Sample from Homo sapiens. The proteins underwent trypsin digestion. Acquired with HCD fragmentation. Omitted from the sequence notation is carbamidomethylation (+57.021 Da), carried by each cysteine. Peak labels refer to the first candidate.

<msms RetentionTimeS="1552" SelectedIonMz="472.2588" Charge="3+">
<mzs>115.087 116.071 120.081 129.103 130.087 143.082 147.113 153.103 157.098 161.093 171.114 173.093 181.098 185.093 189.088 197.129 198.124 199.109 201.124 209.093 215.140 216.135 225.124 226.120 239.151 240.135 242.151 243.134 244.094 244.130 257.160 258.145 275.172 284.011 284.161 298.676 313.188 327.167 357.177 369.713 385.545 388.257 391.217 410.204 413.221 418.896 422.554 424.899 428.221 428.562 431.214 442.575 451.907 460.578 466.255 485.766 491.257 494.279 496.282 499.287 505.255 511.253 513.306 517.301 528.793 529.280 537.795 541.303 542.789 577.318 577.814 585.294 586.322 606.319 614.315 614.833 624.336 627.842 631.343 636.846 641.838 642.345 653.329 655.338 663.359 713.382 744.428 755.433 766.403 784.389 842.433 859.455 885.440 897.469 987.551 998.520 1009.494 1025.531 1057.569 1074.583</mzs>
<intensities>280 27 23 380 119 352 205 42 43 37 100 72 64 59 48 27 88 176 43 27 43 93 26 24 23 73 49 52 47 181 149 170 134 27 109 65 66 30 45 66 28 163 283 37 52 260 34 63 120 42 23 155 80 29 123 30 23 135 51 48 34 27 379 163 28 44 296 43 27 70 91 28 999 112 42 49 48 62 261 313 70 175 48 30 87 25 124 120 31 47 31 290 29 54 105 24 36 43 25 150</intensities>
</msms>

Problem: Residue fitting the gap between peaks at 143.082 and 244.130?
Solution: That is a gap of 101.048, so it matches threonine (T) (residue mass 101.048).

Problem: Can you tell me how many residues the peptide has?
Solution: The peptide has 13 residues.

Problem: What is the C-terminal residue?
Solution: It is lysine (K).

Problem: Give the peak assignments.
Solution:
147.113	y1
275.172	y2
388.257	y3
517.301	y4
631.343	y5
744.428	y6
859.455	y7
987.551	y8
494.279	y8++
1074.583	y9
537.795	y9++
586.322	y10++
391.217	y10+++
636.846	y11++
424.899	y11+++
143.082	b2
244.130	b3
129.103	y1-H2O
130.087	y1-NH3
257.160	y2-H2O
258.145	y2-NH3
499.287	y4-H2O
614.315	y5-NH3
842.433	y7-NH3
485.766	y8-NH3++
528.793	y9-H2O++
529.280	y9-NH3++
577.318	y10-H2O++
577.814	y10-NH3++
627.842	y11-H2O++
663.359	y12-H2O++
226.120	b3-H2O
410.204	b5-H2O
653.329	b7-H2O
327.167	b7-H2O++
1009.494	b10-H2O
505.255	b10-H2O++
115.087	a2
216.135	a3
466.255	p-H2O+++
157.098	int(PS-CO)
171.114	int(TP-CO)
173.093	int(AT)
181.098	int(TP-H2O)
185.093	int(PS)
199.109	int(TP)
215.140	int(Q[Deamidated]L-CO)
242.151	int(LQ)
243.134	int(Q[Deamidated]L)
244.094	int(NQ[Deamidated])
313.188	int(PSK)
357.177	int(INQ[Deamidated])
541.303	int(PSKDI)

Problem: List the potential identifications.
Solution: {"AATPSKDINQ[Deamidated]LQK": "high"}